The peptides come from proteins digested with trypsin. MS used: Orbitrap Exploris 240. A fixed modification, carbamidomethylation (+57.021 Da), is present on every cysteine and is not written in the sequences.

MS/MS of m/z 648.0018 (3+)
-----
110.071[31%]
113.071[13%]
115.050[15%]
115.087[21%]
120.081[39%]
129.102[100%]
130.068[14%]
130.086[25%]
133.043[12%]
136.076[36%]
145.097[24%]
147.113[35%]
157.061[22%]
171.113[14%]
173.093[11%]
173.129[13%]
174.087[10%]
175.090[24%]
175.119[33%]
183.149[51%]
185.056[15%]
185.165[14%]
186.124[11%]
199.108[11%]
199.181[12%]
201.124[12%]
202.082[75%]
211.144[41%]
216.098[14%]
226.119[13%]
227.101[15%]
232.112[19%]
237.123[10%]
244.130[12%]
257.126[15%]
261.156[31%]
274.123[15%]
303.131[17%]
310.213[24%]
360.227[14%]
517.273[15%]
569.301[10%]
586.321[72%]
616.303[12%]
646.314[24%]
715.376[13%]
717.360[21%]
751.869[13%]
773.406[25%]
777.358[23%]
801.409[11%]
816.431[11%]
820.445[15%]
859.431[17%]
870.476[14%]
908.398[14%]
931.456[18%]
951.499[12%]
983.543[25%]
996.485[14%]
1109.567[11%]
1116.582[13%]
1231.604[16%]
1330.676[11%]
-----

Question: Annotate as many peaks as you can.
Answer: 147.11 [y1], 261.16 [y2], 360.23 [y3], 586.32 [y5], 717.36 [y6], 816.43 [y7], 931.46 [y8], 1116.58 [y10], 1231.60 [y11], 616.30 [y11++], 1330.68 [y12], 715.38 [y13++], 820.45 [y15++], 202.08 [b2], 303.13 [b3], 129.10 [y1-H2O], 130.09 [y1-NH3], 244.13 [y2-NH3], 569.30 [y5-NH3], 185.06 [b2-NH3], 174.09 [a2], 310.21 [int(PIV)]

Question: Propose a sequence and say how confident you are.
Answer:
1) SNTPIVVDGKDVMPEVNK (prob. 99%)

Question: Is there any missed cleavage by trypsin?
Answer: No cut occurred after K10, so the count is 1.

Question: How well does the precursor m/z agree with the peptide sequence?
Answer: Theoretical m/z = 648.0032, thus error = -2.1 ppm.